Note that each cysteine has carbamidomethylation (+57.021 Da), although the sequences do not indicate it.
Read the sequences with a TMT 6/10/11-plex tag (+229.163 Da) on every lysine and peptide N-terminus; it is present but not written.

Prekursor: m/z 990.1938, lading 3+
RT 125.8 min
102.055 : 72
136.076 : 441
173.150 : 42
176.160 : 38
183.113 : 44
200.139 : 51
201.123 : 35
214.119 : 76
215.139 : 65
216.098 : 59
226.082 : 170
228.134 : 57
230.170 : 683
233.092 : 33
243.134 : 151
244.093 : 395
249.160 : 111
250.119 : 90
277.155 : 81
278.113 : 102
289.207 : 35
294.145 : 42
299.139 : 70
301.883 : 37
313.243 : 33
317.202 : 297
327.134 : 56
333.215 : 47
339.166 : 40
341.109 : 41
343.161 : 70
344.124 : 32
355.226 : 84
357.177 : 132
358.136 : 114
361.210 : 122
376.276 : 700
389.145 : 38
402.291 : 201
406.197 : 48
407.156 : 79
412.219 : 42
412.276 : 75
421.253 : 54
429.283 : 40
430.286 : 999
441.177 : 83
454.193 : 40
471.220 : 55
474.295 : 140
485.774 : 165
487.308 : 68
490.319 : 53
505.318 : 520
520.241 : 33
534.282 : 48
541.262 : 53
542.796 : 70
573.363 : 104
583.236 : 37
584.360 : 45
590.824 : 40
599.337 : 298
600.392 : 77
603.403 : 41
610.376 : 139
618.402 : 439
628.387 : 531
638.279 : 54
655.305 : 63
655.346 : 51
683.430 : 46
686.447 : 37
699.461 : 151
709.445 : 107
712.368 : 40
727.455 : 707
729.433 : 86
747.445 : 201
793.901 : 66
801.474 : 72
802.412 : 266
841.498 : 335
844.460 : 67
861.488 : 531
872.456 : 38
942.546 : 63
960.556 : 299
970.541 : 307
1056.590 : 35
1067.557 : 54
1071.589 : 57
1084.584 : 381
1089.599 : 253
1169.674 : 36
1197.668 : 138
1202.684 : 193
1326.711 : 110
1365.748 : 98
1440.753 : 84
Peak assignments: 102.055 (Imm-E), 136.076 (Imm-Y), 183.113 (internal-TV-H2O), 200.139 (internal-NL-CO), 201.123 (internal-TV), 214.119 (internal-VN), 215.139 (internal-LE-CO), 216.098 (internal-NE-CO), 226.082 (internal-NE-H2O), 228.134 (internal-NL), 230.170 (whole tag), 243.134 (internal-LE), 244.093 (internal-NE), 249.160 (internal-YL-CO), 250.119 (internal-NY-CO), 277.155 (internal-YL), 278.113 (internal-NY), 289.207 (a1), 299.139 (internal-YY-CO), 317.202 (b1), 327.134 (internal-YY), 339.166 (internal-ENL-H2O), 343.161 (internal-VNE), 357.177 (internal-ENL), 358.136 (internal-NEN), 376.276 (y1), 389.145 (internal-ENY-H2O), 402.291 (a2), 406.197 (internal-YLE), 407.156 (internal-ENY), 412.219 (internal-PTVN), 412.276 (b2-H2O), 430.286 (b2), 441.177 (internal-NYY), 471.220 (internal-NENL), 487.308 (y2-H2O), 505.318 (y2), 520.241 (internal-LENY), 541.262 (internal-PTVNE), 600.392 (y3-H2O), 610.376 (b4-H2O), 618.402 (y3), 628.387 (b4), 655.305 (internal-PTVNEN), 699.461 (a5), 709.445 (b5-H2O), 727.455 (b5), 729.433 (y4-H2O), 747.445 (y4), 841.498 (b6), 844.460 (y5-NH3), 861.488 (y5), 942.546 (y6-H2O), 960.556 (y6), 970.541 (b7), 1056.590 (a8), 1067.557 (b8-NH3), 1071.589 (y7-H2O), 1084.584 (b8), 1089.599 (y7), 1169.674 (a9), 1197.668 (b9), 1202.684 (y8), 1326.711 (b10), 1365.748 (y9), 1440.753 (b11)
Ranking:
1) SIPTVNENLENYYLEVNELEK - very strong
PTMs: only the fixed ones; Calculated monoisotopic mass: 2967.5483 Da; Precursor error: +3.8 ppm; Explained intensity: 83%; Protein match: Lumican (Lum, P51885); Protein positions: 268-288; Order not fixed by the main ion series: P3-T4

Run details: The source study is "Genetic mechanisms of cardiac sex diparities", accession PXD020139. Sample species: Mus musculus. Experimental condition: material: heart; mixed conditions: sexes and strains or genotypes in one TMT set; fraction: 3. The protease used was trypsin. Setup: Q Exactive HF, HCD.